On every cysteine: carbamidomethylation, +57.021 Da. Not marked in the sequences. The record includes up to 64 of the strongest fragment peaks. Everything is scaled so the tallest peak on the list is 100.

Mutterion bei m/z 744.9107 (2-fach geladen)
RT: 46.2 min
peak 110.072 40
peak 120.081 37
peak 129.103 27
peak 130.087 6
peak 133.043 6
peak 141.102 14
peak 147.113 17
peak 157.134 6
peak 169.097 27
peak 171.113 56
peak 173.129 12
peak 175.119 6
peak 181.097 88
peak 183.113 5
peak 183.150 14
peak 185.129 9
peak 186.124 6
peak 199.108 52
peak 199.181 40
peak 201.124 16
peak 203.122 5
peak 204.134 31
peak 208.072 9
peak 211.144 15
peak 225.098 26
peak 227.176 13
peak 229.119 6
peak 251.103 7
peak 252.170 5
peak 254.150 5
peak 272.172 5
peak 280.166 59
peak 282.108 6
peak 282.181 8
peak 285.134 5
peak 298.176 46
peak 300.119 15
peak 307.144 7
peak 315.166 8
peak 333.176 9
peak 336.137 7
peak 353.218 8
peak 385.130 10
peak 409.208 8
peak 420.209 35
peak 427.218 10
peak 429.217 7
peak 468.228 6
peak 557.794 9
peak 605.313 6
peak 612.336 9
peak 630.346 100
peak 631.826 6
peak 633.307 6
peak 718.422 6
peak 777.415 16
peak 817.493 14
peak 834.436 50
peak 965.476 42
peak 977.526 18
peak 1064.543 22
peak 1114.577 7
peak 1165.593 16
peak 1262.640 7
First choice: ILPTVMGFPLSEGK, 99%
Chemical formula: C69H113N15O19S; Error: +0.7 ppm; Protein match: Carboxylic ester hydrolase (LOC100050685, A0A9L0SFT5); Species: Equus caballus; Termini: one end was not made by the enzyme
Assigned peaks:
120.081 imm(F)
129.103 y(1)-18
130.087 y(1)-17
147.113 y(1)
186.124 y(2)-18
199.181 a(2)
204.134 y(2)
227.176 b(2)
280.166 int PTV-18
298.176 int PTV
315.166 y(3)-18
333.176 y(3)
336.137 int MGF
409.208 y(8)-17^2
420.209 y(4)
427.218 int PLSE
429.217 int PTVM
612.336 y(6)-18
630.346 y(6)
631.826 y(12)^2
633.307 int PTVMGF
777.415 y(7)
834.436 y(8)
965.476 y(9)
1064.543 y(10)
1165.593 y(11)
1262.640 y(12)

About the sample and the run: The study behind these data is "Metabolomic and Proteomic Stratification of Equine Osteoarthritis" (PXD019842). Biological source: Equus caballus. Sample details: material: synovial fluid; extract: native (no depletion). Protein digestion was performed with trypsin. Acquisition was done on Q Exactive.